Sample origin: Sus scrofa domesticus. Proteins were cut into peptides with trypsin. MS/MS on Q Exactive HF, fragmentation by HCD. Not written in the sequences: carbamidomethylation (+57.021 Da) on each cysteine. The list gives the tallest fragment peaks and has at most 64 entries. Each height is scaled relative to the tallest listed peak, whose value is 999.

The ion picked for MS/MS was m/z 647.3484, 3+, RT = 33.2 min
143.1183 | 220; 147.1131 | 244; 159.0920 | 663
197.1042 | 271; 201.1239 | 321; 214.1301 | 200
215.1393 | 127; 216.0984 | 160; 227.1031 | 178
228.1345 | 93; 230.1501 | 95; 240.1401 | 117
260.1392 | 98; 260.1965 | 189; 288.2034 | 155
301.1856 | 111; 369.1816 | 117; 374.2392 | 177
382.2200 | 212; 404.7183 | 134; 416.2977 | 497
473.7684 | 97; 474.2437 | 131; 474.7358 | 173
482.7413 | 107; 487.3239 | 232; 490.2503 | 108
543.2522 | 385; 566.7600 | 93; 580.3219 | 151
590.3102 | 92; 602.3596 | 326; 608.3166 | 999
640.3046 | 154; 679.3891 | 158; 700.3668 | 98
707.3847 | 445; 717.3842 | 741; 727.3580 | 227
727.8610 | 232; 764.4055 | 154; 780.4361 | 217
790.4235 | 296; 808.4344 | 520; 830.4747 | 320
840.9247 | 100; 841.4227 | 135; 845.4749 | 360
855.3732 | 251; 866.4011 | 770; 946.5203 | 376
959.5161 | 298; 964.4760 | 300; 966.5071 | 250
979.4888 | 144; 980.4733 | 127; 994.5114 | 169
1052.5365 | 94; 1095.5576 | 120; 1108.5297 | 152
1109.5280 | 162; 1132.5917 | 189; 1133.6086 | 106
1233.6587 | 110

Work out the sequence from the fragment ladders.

A neutral mass of 1939.023 Da follows from the precursor at m/z 647.3484 with charge 3+.

Take water plus a proton (19.018) as the start and read the y series from the C-terminus:
y1 147.1131: +128.0953 = K
y2 260.1965: +113.0834 = L/I
y3 374.2392: +114.0427 = N
y4 487.3239: +113.0847 = L/I
y6 717.3842: +230.0603 = maybe D + D
y7 845.4749: +128.0907 = K
y8 946.5203: +101.0454 = T
y9 1132.5917: +186.0714 = W
y10 1233.6587: +101.0670 = T
Last y ion to MH+: 706.37 = an unresolved gap

b fragments, read from the N-terminus, starting with one proton (1.007):
b2 214.1301: +213.1228 = a gap, perhaps G + R, or N + V
b4 382.2200: +168.0899 = a gap, perhaps A + P
b6 608.3166: +226.0966 = a gap, perhaps E + P
b7 707.3847: +99.0681 = V
b8 808.4344: +101.0497 = T
b9 994.5114: +186.0770 = W
b10 1095.5576: +101.0462 = T

The steps fix [213.1228 Da][168.0899 Da][226.0966 Da]VTWTK[230.0603 Da]LNLK, where a mass stands for residues that they leave open. Read L as L or I.

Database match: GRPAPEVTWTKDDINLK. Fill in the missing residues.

213.1228 = GR (calculated 213.123)
168.0899 = PA (calculated 168.090)
226.0966 = PE (calculated 226.095)
230.0603 = DD (calculated 230.054)
The peptide's calculated mass is 1939.016 Da.

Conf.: 99%
Labelled peaks: 147.1131 is y1 | 159.0920 is imm W | 197.1042 is b2-NH3 | 201.1239 is internal-VT | 214.1301 is b2 | 227.1031 is internal-PE | 228.1345 is internal-IN | 230.1501 is internal-TK | 240.1401 is b5(2+) | 260.1965 is y2 | 374.2392 is y3 | 382.2200 is b4 | 404.7183 is b8(2+) | 473.7684 is y8(2+) | 487.3239 is y4 | 580.3219 is a6 | 590.3102 is b6-H2O | 608.3166 is b6 | 679.3891 is a7 | 707.3847 is b7 | 717.3842 is y6 | 727.3580 is b13(2+) | 727.8610 is b13(2+)+i | 780.4361 is a8 | 790.4235 is b8-H2O | 808.4344 is b8 | 840.9247 is b15(2+) | 841.4227 is b15(2+)+i | 845.4749 is y7 | 946.5203 is y8 | 994.5114 is b9 | 1095.5576 is b10 | 1132.5917 is y9 | 1233.6587 is y10